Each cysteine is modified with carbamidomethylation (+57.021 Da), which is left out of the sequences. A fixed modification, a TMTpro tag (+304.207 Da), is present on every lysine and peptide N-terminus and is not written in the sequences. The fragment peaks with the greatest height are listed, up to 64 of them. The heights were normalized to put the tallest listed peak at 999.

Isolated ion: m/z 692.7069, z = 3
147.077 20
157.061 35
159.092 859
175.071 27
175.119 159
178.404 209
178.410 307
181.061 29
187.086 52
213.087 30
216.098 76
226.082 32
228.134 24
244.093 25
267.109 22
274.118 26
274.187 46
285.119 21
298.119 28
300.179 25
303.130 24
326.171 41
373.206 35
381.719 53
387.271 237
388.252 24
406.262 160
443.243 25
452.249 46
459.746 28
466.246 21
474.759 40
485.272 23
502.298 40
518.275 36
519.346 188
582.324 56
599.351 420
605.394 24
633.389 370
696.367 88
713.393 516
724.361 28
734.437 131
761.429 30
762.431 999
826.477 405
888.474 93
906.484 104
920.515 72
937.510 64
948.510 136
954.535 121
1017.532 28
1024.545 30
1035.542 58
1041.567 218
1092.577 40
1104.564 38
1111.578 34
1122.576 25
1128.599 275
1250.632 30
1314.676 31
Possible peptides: {"TLNEWSSQINPDLVR": 0.99}
Elemental formula: C85[13C]7H147N23[15N]2O29; Error: +0.8 ppm; Protein match: Glutamate--cysteine ligase regulatory subunit (GCLM, P48507); Protein positions: 50-64
Matched peaks:
147.077 20 internal SS-CO
157.061 35 internal SS-H2O
159.092 859 immonium W
175.071 27 internal SS
175.119 159 y1
178.404 209 ?
178.410 307 ?
181.061 29 ?
187.086 52 ?
213.087 30 internal PD
216.098 76 internal SQ
226.082 32 internal NE-H2O
228.134 24 internal LN
244.093 25 internal NE
267.109 22 ?
274.118 26 internal WS
274.187 46 y2
285.119 21 internal SSQ-H2O
298.119 28 ?
300.179 25 y5²⁺
303.130 24 internal SSQ
326.171 41 internal PDL
373.206 35 ?
381.719 53 ?
387.271 237 y3
388.252 24 ?
406.262 160 b1
443.243 25 ?
452.249 46 ?
459.746 28 ?
466.246 21 ?
474.759 40 ?
485.272 23 y4-NH3
502.298 40 y4
518.275 36 ?
519.346 188 b2
582.324 56 y5-NH3
599.351 420 y5
605.394 24 a3
633.389 370 b3
696.367 88 y6-NH3
713.393 516 y6
724.361 28 ?
734.437 131 a4
761.429 30 ?
762.431 999 b4
826.477 405 y7
888.474 93 ?
906.484 104 ?
920.515 72 a5
937.510 64 y8-NH3
948.510 136 b5
954.535 121 y8
1017.532 28 b6-H2O
1024.545 30 y9-NH3
1035.542 58 b6
1041.567 218 y9
1092.577 40 ?
1104.564 38 b7-H2O
1111.578 34 y10-NH3
1122.576 25 b7
1128.599 275 y10
1250.632 30 b8
1314.676 31 y11

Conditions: The sample material stems from Homo sapiens. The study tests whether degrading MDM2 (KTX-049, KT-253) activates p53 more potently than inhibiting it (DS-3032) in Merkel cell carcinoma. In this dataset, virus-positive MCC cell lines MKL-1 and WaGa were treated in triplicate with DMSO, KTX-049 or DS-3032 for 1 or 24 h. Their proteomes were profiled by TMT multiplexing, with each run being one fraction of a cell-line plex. For digestion, trypsin was used. The instrument was Orbitrap Fusion Lumos, and the fragmentation method was HCD.